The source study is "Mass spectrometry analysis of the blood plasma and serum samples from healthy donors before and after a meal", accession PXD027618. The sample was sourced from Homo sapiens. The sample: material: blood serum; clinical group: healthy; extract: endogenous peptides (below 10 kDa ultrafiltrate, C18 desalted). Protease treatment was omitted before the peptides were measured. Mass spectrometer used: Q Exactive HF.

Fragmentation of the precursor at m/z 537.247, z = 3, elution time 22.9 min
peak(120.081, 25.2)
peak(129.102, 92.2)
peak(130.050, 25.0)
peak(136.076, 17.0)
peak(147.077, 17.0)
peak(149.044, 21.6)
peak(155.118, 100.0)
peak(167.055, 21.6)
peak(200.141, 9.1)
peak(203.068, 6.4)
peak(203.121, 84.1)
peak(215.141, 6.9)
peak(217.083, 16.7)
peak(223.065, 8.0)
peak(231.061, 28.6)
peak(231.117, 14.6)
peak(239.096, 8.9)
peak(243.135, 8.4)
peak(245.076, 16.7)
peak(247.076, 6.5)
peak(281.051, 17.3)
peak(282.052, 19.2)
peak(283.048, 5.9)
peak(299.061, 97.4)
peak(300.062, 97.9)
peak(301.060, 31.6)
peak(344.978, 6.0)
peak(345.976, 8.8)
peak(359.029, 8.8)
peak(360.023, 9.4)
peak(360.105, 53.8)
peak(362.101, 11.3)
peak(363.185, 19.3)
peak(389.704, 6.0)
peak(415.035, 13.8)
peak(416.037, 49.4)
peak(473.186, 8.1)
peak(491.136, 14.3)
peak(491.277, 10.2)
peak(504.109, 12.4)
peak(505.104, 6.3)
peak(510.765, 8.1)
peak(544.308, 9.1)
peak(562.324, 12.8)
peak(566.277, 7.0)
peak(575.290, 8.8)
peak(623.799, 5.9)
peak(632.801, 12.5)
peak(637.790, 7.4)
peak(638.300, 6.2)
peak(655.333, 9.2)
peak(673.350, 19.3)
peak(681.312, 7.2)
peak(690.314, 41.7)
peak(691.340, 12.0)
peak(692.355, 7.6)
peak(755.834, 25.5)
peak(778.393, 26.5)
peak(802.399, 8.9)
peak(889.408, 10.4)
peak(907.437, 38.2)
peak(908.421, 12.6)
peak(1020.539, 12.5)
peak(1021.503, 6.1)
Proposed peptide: VMDDEIESEAKKES (prob. 99%)
Mods: none
Formula: C65H108N16O29S
Calculated monoisotopic mass: 1608.7189 Da
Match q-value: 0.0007
Protein: Nexilin (NEXN, Q0ZGT2)
Neutral mass: 1608.719 Da
Peaks accounted for:
y3: 363.19
y4: 491.28
y5: 562.32
y7: 778.39
y7²⁺: 389.70
y8: 907.44
y9: 1020.54
y9²⁺: 510.77
y10²⁺: 575.29
y11²⁺: 632.80
y12²⁺: 690.31
y13²⁺: 755.83
b2: 231.12
y2-H2O: 217.08
y5-H2O: 544.31
y6-H2O: 673.35
y10-H2O²⁺: 566.28
y11-H2O²⁺: 623.80
y12-H2O²⁺: 681.31
a2: 203.12
internal DDE: 360.11
internal MDD: 362.10
internal DDEI: 473.19